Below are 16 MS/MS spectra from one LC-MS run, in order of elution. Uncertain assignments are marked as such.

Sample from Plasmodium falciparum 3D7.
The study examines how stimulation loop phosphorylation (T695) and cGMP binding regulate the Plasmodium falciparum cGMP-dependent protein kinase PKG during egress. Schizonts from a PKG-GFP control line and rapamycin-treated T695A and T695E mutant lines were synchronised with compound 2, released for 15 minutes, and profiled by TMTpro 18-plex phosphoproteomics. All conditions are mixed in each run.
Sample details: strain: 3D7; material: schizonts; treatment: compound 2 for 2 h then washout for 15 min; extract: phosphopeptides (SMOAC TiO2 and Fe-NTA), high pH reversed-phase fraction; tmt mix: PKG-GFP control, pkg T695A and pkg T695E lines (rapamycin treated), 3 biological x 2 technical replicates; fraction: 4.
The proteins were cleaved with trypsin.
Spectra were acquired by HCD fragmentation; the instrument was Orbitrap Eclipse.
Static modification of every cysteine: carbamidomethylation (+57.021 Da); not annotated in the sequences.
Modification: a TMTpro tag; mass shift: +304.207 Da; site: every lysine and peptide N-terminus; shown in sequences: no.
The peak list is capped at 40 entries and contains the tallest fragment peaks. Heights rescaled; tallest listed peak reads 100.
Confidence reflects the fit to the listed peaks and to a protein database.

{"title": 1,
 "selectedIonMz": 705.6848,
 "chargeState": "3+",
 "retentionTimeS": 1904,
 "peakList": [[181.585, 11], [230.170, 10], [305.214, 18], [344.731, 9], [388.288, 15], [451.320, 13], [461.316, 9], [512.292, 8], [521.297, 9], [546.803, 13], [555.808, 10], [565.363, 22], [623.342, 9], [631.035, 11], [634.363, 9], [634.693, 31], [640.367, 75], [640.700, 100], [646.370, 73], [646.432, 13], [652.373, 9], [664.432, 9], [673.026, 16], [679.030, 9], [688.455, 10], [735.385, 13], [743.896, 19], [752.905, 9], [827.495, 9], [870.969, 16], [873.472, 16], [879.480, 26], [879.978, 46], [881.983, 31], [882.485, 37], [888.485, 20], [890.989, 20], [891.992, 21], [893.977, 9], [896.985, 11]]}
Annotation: y(1) (451.320), y(2) (565.363), y(3) (664.432), b(1) (461.316), b(3) (688.455), b(3)(2+) (344.731), b(6)(2+) (521.297), b(6)-18(2+) (512.292), b(7)-98(2+) (555.808), p-98(3+) (673.026), cleaved tag (305.214)
Rank 1: RARSHES[Phospho]Y[Phospho]VNK, 0.45; else RARS[Phospho]HES[Phospho]YVNK, 0.25; else RARS[Phospho]HESY[Phospho]VNK, 0.15
From protein: Sodium/hydrogen exchanger (PF3D7_1303500, Q8IET0)

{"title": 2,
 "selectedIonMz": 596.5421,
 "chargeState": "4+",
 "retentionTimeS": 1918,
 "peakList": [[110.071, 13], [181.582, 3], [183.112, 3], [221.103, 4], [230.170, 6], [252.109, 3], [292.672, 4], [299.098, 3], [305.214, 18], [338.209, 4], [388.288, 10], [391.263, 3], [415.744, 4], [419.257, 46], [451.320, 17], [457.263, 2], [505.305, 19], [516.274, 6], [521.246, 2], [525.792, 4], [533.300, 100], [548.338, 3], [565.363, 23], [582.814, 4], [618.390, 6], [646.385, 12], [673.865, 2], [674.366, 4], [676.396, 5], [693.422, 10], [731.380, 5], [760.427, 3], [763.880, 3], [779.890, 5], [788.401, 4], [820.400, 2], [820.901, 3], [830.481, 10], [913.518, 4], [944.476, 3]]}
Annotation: y(1) (451.320), y(2) (565.363), y(3) (693.422), y(4) (830.481), y(4)(2+) (415.744), b(1) (419.257), b(2) (533.300), b(3) (646.385), b(4) (760.427), y(2)-17 (548.338), y(3)-17 (676.396), y(5)-64 (913.518), y(11)-98(2+) (820.400), b(2)-17 (516.274), b(6)-98 (944.476), a(1) (391.263), a(2) (505.305), a(3) (618.390), internal NH (252.109), immonium H (110.071), cleaved tag (305.214), y(11)-98(2+) isotope (820.901)
Rank 1: NNLNDS[Phospho]LNHM[Oxidation]HQNK, 0.99
PTMs: phosphorylation on S6 and oxidation on M10
From protein: Nuclear migration protein nudC (PF3D7_1336800, Q8IDW4)
Residues whose order the peaks leave open: D5-M10

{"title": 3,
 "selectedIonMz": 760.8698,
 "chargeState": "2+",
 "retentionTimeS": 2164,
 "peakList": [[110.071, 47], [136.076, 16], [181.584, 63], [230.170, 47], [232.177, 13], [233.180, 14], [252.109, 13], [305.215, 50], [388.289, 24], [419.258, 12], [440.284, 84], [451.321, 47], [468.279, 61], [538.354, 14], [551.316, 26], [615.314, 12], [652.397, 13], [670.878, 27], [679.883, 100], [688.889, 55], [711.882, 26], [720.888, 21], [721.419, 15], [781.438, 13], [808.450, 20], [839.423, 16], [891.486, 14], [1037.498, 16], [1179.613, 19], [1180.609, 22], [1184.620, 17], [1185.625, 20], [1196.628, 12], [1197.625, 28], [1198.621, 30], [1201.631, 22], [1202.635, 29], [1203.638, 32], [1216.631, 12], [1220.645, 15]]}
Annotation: y(1) (451.321), y(2) (538.354), y(3) (652.397), b(1) (468.279), b(2) (615.314), y(4)-98 (721.419), y(5)-98 (808.450), b(2)-64 (551.316), a(1) (440.284), p-98(2+) (711.882), immonium Y (136.076), cleaved tag (305.215)
Rank 1: YM[Oxidation]SS[Phospho]NSK, 0.90; else YM[Oxidation]S[Phospho]SNSK, 0.10
PTMs: oxidation on M2 and phosphorylation on S4
From protein: Erythrocyte membrane-associated antigen (PF3D7_0703500, Q8IC35)
Residues whose order the peaks leave open: S3-S4

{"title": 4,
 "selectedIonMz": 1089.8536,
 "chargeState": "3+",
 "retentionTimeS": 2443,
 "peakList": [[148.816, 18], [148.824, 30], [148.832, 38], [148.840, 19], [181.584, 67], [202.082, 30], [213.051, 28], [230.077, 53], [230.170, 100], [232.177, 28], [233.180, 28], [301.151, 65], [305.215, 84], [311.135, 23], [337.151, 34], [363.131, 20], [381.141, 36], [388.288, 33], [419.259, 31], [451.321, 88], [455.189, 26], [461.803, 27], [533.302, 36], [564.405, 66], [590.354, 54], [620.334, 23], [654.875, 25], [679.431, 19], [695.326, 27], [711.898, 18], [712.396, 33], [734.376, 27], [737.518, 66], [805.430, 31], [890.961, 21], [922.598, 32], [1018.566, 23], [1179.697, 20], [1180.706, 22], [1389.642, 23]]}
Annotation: y(1) (451.321), y(2) (564.405), y(3) (679.431), b(1) (419.259), b(2) (533.302), b(3) (620.334), b(4) (734.376), b(10)-98 (1389.642), b(10)-98(2+) (695.326), cleaved tag (305.215)
Rank 1: NNSNS[Phospho]NNRSDINQTTTNTNNDLK, 0.60; else NNSNSNNRS[Phospho]DINQTTTNTNNDLK, 0.25; else something else, 0.15
From protein: Pre-mRNA polyadenylation factor Fip1 domain-containing protein (PF3D7_0933900, Q8I2H9)

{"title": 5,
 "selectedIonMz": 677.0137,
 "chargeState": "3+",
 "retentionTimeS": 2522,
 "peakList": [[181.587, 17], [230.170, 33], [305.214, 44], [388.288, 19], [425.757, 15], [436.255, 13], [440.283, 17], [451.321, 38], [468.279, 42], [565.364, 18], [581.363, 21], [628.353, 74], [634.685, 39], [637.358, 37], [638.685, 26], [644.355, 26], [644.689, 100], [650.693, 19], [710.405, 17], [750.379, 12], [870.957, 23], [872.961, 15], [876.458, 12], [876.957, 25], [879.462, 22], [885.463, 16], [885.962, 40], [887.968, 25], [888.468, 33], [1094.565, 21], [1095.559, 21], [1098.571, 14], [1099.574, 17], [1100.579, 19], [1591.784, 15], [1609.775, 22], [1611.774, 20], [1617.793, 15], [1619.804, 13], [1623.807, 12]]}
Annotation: y(1) (451.321), y(2) (565.364), y(4)(2+) (425.757), b(1) (468.279), b(2) (581.363), b(3) (710.405), a(1) (440.283), p-98(3+) (644.355), cleaved tag (305.214)
Rank 1: YIENTSS[Phospho]ERNK, 0.55; else YIENTS[Phospho]SERNK, 0.20; else YIENT[Phospho]SSERNK, 0.20
From protein: Tyrosine kinase-like protein (PF3D7_1349300, Q8IDK6)

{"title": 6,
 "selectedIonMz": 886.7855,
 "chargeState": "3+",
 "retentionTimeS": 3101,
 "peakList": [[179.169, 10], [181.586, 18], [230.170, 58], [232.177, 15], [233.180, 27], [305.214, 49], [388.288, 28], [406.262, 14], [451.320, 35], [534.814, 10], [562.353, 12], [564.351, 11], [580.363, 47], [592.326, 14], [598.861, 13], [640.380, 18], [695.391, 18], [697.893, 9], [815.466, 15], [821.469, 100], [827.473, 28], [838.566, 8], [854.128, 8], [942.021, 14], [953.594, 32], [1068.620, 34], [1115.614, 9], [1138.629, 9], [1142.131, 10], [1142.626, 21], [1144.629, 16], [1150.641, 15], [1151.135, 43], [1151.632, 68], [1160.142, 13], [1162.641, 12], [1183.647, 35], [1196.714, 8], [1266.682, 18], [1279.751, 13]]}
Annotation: y(1) (451.320), y(2) (580.363), y(3) (695.391), y(4)(2+) (564.351), b(1) (406.262), b(2) (838.566), b(3) (953.594), b(4) (1068.620), b(4)(2+) (534.814), b(5) (1183.647), b(5)(2+) (592.326), y(2)-18 (562.353), y(5)-98 (1196.714), y(5)-98(2+) (598.861), b(6)-98 (1266.682), p-98(3+) (854.128), cleaved tag (305.214)
Rank 1: TKDDDT[Phospho]S[Phospho]KDEK, 0.99
PTMs: phosphorylation on T6 and phosphorylation on S7
From protein: Ran-specific GTPase-activating protein 1, putative (PF3D7_0419600, Q76NN6)
Residues whose order the peaks leave open: T6-S7

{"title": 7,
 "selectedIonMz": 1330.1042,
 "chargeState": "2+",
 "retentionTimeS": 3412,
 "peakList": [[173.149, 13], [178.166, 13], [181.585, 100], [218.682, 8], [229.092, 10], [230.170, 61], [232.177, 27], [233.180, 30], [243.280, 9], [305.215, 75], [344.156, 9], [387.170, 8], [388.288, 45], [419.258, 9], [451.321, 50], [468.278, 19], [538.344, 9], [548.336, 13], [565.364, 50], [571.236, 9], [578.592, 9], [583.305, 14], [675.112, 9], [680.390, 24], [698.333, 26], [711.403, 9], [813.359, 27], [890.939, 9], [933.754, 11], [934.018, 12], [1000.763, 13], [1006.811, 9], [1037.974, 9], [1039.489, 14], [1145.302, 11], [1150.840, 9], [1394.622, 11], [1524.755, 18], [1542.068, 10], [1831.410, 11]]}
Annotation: y(1) (451.321), y(2) (565.364), y(3) (680.390), b(1) (468.278), b(2) (583.305), b(3) (698.333), b(4) (813.359), y(2)-17 (548.336), cleaved tag (305.215)
Rank 1: YDDDKY[Phospho]DTCDDNK, 0.55; else YDDDKYDT[Phospho]CDDNK, 0.45
From protein: phosphatidylinositol 3-kinase (PF3D7_0515300, Q8I3V5)

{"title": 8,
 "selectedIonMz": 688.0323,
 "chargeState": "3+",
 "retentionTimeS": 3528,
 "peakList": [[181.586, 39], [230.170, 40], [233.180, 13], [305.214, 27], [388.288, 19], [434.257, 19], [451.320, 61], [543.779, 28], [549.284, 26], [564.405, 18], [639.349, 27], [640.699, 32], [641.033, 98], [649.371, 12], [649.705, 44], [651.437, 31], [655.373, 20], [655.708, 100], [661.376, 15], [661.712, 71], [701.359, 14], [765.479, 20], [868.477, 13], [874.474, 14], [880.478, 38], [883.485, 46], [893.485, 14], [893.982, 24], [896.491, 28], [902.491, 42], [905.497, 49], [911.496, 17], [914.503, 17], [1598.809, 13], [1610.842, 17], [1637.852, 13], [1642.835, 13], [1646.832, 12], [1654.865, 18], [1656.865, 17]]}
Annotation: y(1) (451.320), y(2) (564.405), y(3) (651.437), y(4) (765.479), b(1) (434.257), b(2) (549.284), b(7)-98(2+) (543.779), p-98(3+) (655.373), cleaved tag (305.214)
Rank 1: EDRPNTS[Phospho]LNSLK, 0.65; else EDRPNT[Phospho]SLNSLK, 0.35
From protein: Protein YOP1, putative (PF3D7_0316700, O77388)

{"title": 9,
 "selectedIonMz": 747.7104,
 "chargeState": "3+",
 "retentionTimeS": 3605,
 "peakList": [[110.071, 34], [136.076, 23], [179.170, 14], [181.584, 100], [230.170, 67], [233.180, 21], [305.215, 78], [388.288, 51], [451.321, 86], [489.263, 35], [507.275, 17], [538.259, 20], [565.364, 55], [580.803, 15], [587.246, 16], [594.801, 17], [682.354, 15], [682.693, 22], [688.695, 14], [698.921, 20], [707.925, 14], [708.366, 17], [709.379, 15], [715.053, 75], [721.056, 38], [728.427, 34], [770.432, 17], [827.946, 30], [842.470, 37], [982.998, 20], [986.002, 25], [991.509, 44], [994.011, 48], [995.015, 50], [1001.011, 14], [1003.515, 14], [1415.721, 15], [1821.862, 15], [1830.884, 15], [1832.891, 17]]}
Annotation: y(1) (451.321), y(2) (565.364), y(3) (728.427), y(4) (842.470), b(2) (507.275), b(7)(2+) (587.246), b(2)-18 (489.263), b(7)-98(2+) (538.259), b(8)-98(2+) (594.801), b(10)-98 (1415.721), b(10)-98(2+) (708.366), p-98(3+) (715.053), immonium Y (136.076), cleaved tag (305.215)
Rank 1: SDDRNNS[Phospho]LINYNK, 0.95
PTMs: phosphorylation on S7
From protein: Uncharacterized protein (PF3D7_1016000, Q8IJN6)
Residues whose order the peaks leave open: S1-D2, D3-S7

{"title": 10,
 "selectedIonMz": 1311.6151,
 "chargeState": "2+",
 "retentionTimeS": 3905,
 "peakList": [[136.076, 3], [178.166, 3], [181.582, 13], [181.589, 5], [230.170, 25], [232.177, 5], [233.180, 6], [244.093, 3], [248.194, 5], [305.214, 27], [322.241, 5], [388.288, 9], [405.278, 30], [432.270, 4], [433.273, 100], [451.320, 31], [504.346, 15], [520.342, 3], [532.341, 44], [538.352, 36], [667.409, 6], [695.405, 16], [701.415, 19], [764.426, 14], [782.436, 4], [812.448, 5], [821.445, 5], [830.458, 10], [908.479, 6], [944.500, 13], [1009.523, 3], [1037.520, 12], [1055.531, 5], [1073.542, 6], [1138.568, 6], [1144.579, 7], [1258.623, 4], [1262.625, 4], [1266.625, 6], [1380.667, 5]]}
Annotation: y(1) (451.320), y(2) (538.352), y(3) (701.415), y(4) (830.458), y(5) (944.500), y(6) (1073.542), y(7) (1144.579), y(8) (1258.623), b(1) (433.273), b(2) (532.341), b(3) (695.405), b(4) (782.436), y(2)-18 (520.342), y(4)-18 (812.448), y(6)-18 (1055.531), b(4)-18 (764.426), b(5)-18 (821.445), b(6)-98 (908.479), b(7)-98 (1037.520), b(8)-98 (1138.568), b(9)-98 (1266.625), b(10)-98 (1380.667), a(1) (405.278), a(2) (504.346), a(3) (667.409), p-98(2+) (1262.625), internal EN (244.093), immonium Y (136.076), cleaved tag (305.214)
Rank 1: QVYSGS[Phospho]ETQNAENEYSK, 0.65; else QVYSGSET[Phospho]QNAENEYSK, 0.25; else QVYS[Phospho]GSETQNAENEYSK, 0.10
From protein: Patatin-like phospholipase, putative (PF3D7_0209100, O96176)

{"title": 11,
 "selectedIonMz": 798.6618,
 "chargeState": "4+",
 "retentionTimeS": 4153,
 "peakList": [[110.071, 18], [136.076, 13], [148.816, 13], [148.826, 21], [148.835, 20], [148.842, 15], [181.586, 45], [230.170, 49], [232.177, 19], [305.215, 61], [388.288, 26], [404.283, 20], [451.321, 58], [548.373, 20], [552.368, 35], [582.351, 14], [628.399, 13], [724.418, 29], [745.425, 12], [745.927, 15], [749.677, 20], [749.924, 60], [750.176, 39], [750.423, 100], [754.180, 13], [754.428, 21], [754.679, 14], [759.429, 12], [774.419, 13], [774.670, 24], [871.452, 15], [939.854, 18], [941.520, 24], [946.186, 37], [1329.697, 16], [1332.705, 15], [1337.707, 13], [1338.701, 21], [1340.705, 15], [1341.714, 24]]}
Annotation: y(1) (451.321), y(2) (552.368), y(4) (724.418), y(6)(2+) (628.399), b(1) (404.283), b(5)-98(2+) (582.351), immonium Y (136.076), cleaved tag (305.215)
Rank 1: VKS[Phospho]EEYEESS[Phospho]VKGDTK, 0.40; else VKS[Phospho]EEYEES[Phospho]SVKGDTK, 0.30; else VKS[Phospho]EEY[Phospho]EESSVKGDTK, 0.15; else something else, 0.15
From protein: RING-type domain-containing protein (PF3D7_0103300, B9ZSI0)

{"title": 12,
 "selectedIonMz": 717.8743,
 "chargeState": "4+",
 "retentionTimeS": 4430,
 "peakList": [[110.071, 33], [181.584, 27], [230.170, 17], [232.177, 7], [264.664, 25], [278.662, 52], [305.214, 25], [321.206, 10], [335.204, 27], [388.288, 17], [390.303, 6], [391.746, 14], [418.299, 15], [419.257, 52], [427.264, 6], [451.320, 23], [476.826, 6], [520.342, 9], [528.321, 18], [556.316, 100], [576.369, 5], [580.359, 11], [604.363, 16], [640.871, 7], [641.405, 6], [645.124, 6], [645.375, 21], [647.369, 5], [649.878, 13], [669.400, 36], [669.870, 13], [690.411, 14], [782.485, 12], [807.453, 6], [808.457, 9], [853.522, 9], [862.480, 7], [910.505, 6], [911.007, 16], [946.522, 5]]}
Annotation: y(1) (451.320), b(1) (419.257), b(2) (556.316), b(2)(2+) (278.662), b(3) (669.400), b(3)(2+) (335.204), b(4) (782.485), b(4)(2+) (391.746), b(5) (853.522), b(5)(2+) (427.264), y(2)-98 (520.342), y(3)-98(2+) (476.826), a(2) (528.321), a(3) (641.405), immonium H (110.071), cleaved tag (305.214)
Rank 1: NHILAPTQEDDS[Phospho]IKS[Phospho]K, 0.60; else NHILAPT[Phospho]QEDDSIKS[Phospho]K, 0.35
From protein: Heterochromatin protein 1 (PF3D7_1220900, Q8I5K4)

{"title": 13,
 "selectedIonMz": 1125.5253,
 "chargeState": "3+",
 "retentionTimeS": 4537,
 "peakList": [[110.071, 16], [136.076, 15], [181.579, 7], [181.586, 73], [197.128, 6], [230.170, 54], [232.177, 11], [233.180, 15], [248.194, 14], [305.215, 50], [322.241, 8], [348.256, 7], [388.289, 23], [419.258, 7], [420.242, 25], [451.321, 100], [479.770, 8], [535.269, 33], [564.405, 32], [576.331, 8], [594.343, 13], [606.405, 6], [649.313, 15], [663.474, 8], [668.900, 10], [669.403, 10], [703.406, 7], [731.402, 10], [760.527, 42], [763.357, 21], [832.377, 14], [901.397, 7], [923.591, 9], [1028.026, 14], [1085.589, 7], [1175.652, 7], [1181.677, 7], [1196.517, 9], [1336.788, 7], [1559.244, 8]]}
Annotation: y(1) (451.321), y(2) (564.405), y(3) (663.474), y(4) (760.527), y(5) (923.591), y(8) (1336.788), y(8)(2+) (668.900), b(1) (420.242), b(2) (535.269), b(3) (649.313), b(4) (763.357), b(5)-98 (832.377), b(8)-98 (1196.517), internal PV (197.128), immonium Y (136.076), cleaved tag (305.215), y(8)(2+) isotope (669.403)
Rank 1: DDNNS[Phospho]SYNINNSSNDREQYPVLK, 0.60; else DDNNSS[Phospho]YNINNSSNDREQYPVLK, 0.30; else something else, 0.10
From protein: Gamma-tubulin complex component, putative (PF3D7_1443600, Q8IL35)

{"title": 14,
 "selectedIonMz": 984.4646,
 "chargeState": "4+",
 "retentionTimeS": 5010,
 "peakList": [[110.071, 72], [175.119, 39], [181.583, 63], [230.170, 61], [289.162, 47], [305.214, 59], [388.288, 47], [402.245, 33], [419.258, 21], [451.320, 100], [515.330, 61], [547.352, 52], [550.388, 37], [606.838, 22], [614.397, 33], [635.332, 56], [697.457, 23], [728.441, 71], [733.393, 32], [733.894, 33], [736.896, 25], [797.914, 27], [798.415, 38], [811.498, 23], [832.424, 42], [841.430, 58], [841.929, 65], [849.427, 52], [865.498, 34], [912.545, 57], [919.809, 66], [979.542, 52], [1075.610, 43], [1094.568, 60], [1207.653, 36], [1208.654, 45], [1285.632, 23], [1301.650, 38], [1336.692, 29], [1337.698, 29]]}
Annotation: y(1) (175.119), y(2) (289.162), y(3) (402.245), y(4) (515.330), y(5) (614.397), y(6) (728.441), y(7) (865.498), y(8) (979.542), y(9) (1094.568), y(10) (1207.653), y(11) (1336.692), b(1) (419.258), b(3) (635.332), b(5) (849.427), b(8)-98(2+) (733.393), b(9)-98(2+) (797.914), b(10)-98(2+) (841.430), immonium H (110.071), cleaved tag (305.214), b(8)-98(2+) isotope (733.894), b(9)-98(2+) isotope (798.415), b(10)-98(2+) isotope (841.929), y(10) isotope (1208.654), y(11) isotope (1337.698)
Rank 1: NTDVDKS[Phospho]DESPLS[Phospho]EQNAEIDNHNVLINR, 0.70; else NTDVDKS[Phospho]DES[Phospho]PLSEQNAEIDNHNVLINR, 0.25
From protein: Uncharacterized protein (PF3D7_0606000, C6KSQ8)

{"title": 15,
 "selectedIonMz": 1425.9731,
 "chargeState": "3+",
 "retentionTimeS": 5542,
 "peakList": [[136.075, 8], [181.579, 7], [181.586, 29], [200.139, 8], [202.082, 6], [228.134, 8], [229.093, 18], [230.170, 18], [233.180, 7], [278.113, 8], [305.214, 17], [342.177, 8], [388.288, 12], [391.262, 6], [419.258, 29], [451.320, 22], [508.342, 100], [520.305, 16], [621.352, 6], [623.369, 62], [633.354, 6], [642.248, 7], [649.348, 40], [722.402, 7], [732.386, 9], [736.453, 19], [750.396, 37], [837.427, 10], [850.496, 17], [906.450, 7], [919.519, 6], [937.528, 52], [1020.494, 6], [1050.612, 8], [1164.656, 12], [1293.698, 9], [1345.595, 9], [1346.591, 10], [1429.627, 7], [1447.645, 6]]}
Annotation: y(1) (451.320), y(2) (508.342), y(3) (623.369), y(4) (736.453), y(5) (850.496), y(6) (937.528), y(7) (1050.612), y(8) (1164.656), y(9) (1293.698), b(1) (419.258), b(2) (520.305), b(3) (649.348), b(4) (750.396), b(5) (837.427), y(6)-18 (919.519), b(4)-18 (732.386), b(6)-18 (906.450), b(7)-18 (1020.494), a(1) (391.262), a(3) (621.352), a(4) (722.402), internal NI-28 (200.139), internal SN (202.082), internal NI (228.134), internal NN (229.093), internal YN (278.113), internal NNI (342.177), internal PSNNND (642.248), immonium Y (136.075), cleaved tag (305.214)
Rank 1: NTETSSNNNDT[Phospho]PSNNNDTSSYNNIENISNIDGK, 0.35; else NTETSS[Phospho]NNNDTPSNNNDTSSYNNIENISNIDGK, 0.25; else NTETSSNNNDTPSNNNDTS[Phospho]SYNNIENISNIDGK, 0.05; else NTETSSNNNDTPSNNNDTSS[Phospho]YNNIENISNIDGK, 0.05; else something else, 0.30

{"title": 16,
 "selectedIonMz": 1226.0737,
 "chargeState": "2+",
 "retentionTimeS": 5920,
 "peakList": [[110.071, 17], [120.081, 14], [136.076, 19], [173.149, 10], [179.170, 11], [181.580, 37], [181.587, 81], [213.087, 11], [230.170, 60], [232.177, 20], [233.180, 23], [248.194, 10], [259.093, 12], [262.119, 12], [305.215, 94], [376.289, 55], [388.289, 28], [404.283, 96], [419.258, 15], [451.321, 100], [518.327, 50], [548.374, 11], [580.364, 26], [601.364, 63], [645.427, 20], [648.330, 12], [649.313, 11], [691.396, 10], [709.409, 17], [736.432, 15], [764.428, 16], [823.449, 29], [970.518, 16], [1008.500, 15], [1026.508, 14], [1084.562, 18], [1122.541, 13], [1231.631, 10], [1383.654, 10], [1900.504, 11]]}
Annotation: y(1) (451.321), y(2) (580.364), y(3) (709.409), y(4) (823.449), y(5) (970.518), y(6) (1084.562), y(7) (1231.631), b(1) (404.283), b(2) (518.327), y(3)-18 (691.396), b(3)-98 (601.364), b(4)-98 (764.428), b(6)-98 (1008.500), b(7)-98 (1122.541), b(9)-98 (1383.654), a(1) (376.289), internal EE (259.093), internal NF (262.119), immonium F (120.081), immonium Y (136.076), cleaved tag (305.215)
Rank 1: VNT[Phospho]YEDNFNFNEEK, 0.99
PTMs: phosphorylation on T3
From protein: Major facilitator superfamily domain-containing protein, putative (PF3D7_1428200, Q8ILI3)
Residues whose order the peaks leave open: T3-N7